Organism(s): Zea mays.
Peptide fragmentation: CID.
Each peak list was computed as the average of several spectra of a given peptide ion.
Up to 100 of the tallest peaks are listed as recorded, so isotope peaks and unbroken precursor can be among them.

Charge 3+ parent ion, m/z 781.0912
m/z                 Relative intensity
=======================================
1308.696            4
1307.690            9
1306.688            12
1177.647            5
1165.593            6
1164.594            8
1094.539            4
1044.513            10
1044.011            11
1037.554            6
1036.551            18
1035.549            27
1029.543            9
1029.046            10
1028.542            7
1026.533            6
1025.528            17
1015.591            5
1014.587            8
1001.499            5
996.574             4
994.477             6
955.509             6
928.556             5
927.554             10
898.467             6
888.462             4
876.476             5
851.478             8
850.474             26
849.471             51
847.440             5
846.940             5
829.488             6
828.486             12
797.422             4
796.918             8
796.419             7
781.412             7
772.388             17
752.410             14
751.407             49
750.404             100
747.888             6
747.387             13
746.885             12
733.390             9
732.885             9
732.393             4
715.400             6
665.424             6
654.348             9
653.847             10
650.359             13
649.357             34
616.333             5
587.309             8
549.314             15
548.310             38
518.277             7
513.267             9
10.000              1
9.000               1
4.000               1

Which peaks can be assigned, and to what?
518.277 y8(2+), 548.310 y4, 549.314 y4 iso1, 587.309 int(PGGLYV), 649.357 y5, 650.359 y5 iso1, 653.847 b12(2+), 654.348 b12(2+) iso1, 665.424 b7, 732.393 y6-H2O, 746.885 b13(2+), 747.387 b13(2+) iso1, 747.888 b13(2+) iso2, 750.404 y6, 751.407 y6 iso1, 752.410 y6 iso2, 796.419 b14(2+), 796.918 b14(2+) iso1, 797.422 b14(2+) iso2, 828.486 b8, 829.488 b8 iso1, 846.940 b15(2+), 847.440 b15(2+) iso1, 849.471 y7, 850.474 y7 iso1, 851.478 y7 iso2, 888.462 b16-H2O(2+), 927.554 b9, 928.556 b9 iso1, 996.574 b10-H2O, 1014.587 b10, 1015.591 b10 iso1, 1035.549 y8, 1036.551 y8 iso1, 1037.554 y8 iso2, 1164.594 y9, 1165.593 y9 iso1, 1177.647 b11, 1306.688 b12, 1307.690 b12 iso1, 1308.696 b12 iso2

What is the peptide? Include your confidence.
VLKPGGLYVSYEWVTTPLYR (prob. 0.99)